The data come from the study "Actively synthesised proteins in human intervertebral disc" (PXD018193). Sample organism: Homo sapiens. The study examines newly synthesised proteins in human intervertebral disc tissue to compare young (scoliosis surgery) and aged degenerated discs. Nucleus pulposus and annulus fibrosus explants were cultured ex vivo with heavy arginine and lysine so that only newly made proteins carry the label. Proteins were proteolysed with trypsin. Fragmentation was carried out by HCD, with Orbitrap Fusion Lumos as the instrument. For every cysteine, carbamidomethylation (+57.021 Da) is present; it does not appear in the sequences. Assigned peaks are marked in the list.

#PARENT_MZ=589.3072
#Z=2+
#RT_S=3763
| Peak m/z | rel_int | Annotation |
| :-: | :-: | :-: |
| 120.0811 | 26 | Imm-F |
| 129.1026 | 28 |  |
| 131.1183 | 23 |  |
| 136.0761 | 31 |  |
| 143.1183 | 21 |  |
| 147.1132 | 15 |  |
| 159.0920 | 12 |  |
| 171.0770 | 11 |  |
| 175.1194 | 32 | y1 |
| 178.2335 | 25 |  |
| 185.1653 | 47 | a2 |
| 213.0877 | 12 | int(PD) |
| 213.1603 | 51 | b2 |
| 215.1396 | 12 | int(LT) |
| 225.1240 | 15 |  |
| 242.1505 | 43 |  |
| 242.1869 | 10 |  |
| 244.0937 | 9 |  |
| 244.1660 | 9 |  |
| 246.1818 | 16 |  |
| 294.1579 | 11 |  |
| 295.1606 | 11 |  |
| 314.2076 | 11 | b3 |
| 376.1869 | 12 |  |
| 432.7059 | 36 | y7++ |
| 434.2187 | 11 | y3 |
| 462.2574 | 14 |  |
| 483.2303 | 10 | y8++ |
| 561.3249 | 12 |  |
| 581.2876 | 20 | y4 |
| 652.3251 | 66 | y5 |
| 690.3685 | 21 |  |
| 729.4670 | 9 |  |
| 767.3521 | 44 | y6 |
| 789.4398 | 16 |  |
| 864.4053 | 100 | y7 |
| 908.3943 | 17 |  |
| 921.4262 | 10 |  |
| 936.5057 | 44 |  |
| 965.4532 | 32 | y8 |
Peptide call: VLTPDAFVCR
Confidence in the match: very high
Close rivals: none
Calculated monoisotopic mass: 1176.5961 Da | Protein: Plasma kallikrein (KLKB1, P03952) | Protein's organism: Homo sapiens